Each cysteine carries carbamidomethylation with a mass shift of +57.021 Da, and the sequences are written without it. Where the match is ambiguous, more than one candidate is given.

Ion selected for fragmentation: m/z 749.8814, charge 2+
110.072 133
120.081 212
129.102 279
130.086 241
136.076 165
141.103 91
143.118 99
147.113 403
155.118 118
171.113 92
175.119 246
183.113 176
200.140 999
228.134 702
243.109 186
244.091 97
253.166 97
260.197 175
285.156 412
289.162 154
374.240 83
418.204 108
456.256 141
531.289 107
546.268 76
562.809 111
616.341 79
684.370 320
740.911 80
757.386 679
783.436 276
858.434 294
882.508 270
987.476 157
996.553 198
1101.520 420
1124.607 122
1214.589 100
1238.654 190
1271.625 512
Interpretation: NIGLNETPEIENR
Posterior probability: 0.99
Alternatives: none
Modified residues: none
Theoretical neutral mass: 1497.7423 Da
Backbone bonds with an ion: 10 of 12
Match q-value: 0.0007
Source protein: ATP synthase subunit d, mitochondrial (atp-5, Q17763)
Precursor neutral mass: 1497.748 Da
Order taken from the database: N1-I2, P8-E9
Identified fragments: 143.118 IG-CO internal, 171.113 IG internal, 175.119 y1, 200.140 a2, 228.134 b2, 244.091 NE internal, 285.156 b3, 289.162 y2, 418.204 y3, 531.289 y4, 757.386 y6, 858.434 y7, 987.476 y8, 1101.520 y9, 1271.625 y11

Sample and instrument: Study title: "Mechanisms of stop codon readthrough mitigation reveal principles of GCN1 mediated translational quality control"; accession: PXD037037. The study's record names Caenorhabditis elegans and Homo sapiens. The peptides result from digestion with trypsin. The mass spectrometer used was Q Exactive HF, with HCD as the fragmentation method.